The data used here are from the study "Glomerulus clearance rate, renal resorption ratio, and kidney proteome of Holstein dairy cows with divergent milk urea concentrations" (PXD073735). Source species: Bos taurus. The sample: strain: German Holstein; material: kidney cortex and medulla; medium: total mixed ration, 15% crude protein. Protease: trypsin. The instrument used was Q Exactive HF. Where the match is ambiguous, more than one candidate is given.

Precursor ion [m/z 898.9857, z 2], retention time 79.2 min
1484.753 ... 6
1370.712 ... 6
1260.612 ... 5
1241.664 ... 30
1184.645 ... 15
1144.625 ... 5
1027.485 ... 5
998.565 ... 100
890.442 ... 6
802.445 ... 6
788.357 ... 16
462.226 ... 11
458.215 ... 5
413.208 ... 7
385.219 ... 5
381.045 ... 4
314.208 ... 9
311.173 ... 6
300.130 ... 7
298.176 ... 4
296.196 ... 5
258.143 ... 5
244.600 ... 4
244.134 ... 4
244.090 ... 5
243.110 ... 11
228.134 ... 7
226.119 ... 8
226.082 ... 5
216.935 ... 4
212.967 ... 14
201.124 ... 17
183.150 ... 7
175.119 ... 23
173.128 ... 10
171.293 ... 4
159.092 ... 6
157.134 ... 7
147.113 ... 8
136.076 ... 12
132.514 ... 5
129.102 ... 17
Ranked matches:
1. SLINQGWPVNLITADR (99%)
PTMs: none
Monoisotopic mass: 1795.9581 Da
Mass error: -0.7 ppm
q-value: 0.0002
Measured neutral mass: 1795.957 Da
Order taken from the database: S1-L2, N4-Q5, P8-V9, N10-I12, T13-D15
Marked peaks:
1484.753 ... 6 (?)
1370.712 ... 6 (?)
1260.612 ... 5 (?)
1241.664 ... 30 (y11)
1184.645 ... 15 (y10)
1144.625 ... 5 (?)
1027.485 ... 5 (?)
998.565 ... 100 (y9)
890.442 ... 6 (?)
802.445 ... 6 (y7)
788.357 ... 16 (?)
462.226 ... 11 (y4)
458.215 ... 5 (?)
413.208 ... 7 (?)
385.219 ... 5 (?)
381.045 ... 4 (?)
314.208 ... 9 (b3)
311.173 ... 6 (internal PVN)
300.130 ... 7 (internal NQG)
298.176 ... 4 (?)
296.196 ... 5 (b3-H2O)
258.143 ... 5 (?)
244.600 ... 4 (?)
244.134 ... 4 (?)
244.090 ... 5 (?)
243.110 ... 11 (internal NQ)
228.134 ... 7 (internal IN)
226.119 ... 8 (?)
226.082 ... 5 (?)
216.935 ... 4 (?)
212.967 ... 14 (?)
201.124 ... 17 (b2)
183.150 ... 7 (?)
175.119 ... 23 (y1)
173.128 ... 10 (a2)
171.293 ... 4 (?)
159.092 ... 6 (W immonium)
157.134 ... 7 (?)
147.113 ... 8 (?)
136.076 ... 12 (?)
132.514 ... 5 (?)
129.102 ... 17 (?)